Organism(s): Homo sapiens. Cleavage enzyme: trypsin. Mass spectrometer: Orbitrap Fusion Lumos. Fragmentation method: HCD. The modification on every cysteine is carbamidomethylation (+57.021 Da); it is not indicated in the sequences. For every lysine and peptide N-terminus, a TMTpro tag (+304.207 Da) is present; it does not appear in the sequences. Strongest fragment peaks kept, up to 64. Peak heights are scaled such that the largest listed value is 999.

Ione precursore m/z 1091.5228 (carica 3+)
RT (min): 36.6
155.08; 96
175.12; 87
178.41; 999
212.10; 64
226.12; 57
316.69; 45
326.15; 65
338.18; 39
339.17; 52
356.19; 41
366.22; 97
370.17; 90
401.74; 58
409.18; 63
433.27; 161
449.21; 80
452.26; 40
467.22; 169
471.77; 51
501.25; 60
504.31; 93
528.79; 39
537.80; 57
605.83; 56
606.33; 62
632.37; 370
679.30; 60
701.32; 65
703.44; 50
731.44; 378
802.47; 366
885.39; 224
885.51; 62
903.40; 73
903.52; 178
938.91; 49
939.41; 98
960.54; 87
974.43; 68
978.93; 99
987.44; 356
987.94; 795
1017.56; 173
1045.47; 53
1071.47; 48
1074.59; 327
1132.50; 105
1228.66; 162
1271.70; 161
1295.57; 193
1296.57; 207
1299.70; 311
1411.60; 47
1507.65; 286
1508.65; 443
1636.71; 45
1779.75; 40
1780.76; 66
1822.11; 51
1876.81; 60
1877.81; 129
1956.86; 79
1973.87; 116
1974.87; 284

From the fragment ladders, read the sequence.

The precursor at m/z 1091.5228 with charge 3+ has a neutral mass of 3271.547 Da.

Take water plus a proton (19.018) as the start and read the y series from the C-terminus:
y1 175.12: +156.10 = R
y2 338.18: +163.06 = Y
y3 501.25: +163.07 = Y
y5 701.32: +200.07 = a gap consistent with A + E
y ion 903.40: +202.08 = a gap consistent with A + M, or T + T
y ion 974.43: +71.03 = A
y ion 1045.47: +71.04 = A
y ion 1132.50: +87.03 = S
y ion 1295.57: +163.07 = Y
y ion 1507.65: +212.08 = a gap consistent with D + P
y ion 1779.75: +272.10 = a gap, left open
y ion 1876.81: +97.06 = P
y ion 1973.87: +97.06 = P
Intact peptide (MH+) less the final y ion: 1298.68 = a gap, left open

b-ion series, N-terminus onward, starting at 1.007 (a proton):
b1 433.27: +432.26 = Q with the terminal +304.21
b2 504.31: +71.04 = A
b3 632.37: +128.06 = Q
b4 731.44: +99.07 = V
b5 802.47: +71.03 = A
b6 903.52: +101.05 = T
b7 960.54: +57.02 = G
b8 1017.56: +57.02 = G
b9 1074.59: +57.03 = G
b11 1228.66: +154.07 = a gap consistent with G + P
b12 1299.70: +71.04 = A

Combined: QAQVATGGG[154.07]APP[272.10][212.08]YSAA[202.08][200.07]YYR. These steps give only the mass of each gap.

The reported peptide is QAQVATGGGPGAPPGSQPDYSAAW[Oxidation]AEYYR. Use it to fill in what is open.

154.07 = PG (calculated 154.074)
272.10 = GSQ (calculated 272.112)
212.08 = PD (calculated 212.080)
202.08 = W[Oxidation] (calculated 202.074)
200.07 = AE (calculated 200.080)
Peptide mass: 3271.550 Da (calculated).

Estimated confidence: 90%
Annotation: {"y17++ isotope": 987.94, "y12 isotope": 1508.65, "b4": 731.44, "b3": 632.37, "b5": 802.47, "y17++": 987.44, "b9": 1074.59, "b12": 1299.70, "y12": 1507.65, "y6-H2O": 885.39, "y10 isotope": 1296.57, "y10": 1295.57, "b6": 903.52, "b8": 1017.56, "internal PPGSQ": 467.22, "b11": 1228.66, "b1": 433.27, "a12": 1271.70, "y16 isotope": 1877.81, "y17": 1973.87, "y9": 1132.50, "y17-NH3++": 978.93, "y16++ isotope": 939.41, "internal GP": 155.08, "b2": 504.31, "internal PGSQ": 370.17, "b7": 960.54, "y1": 175.12, "y17-NH3": 1956.86, "y6": 903.40, "y7": 974.43, "y15 isotope": 1780.76, "y5": 701.32, "internal GGP": 212.10, "b6-H2O": 885.51, "y16": 1876.81, "y3": 501.25, "internal QP": 226.12, "y8": 1045.47, "internal PPGS": 339.17, "a4": 703.44, "y16++": 938.91, "y15": 1779.75, "y2": 338.18}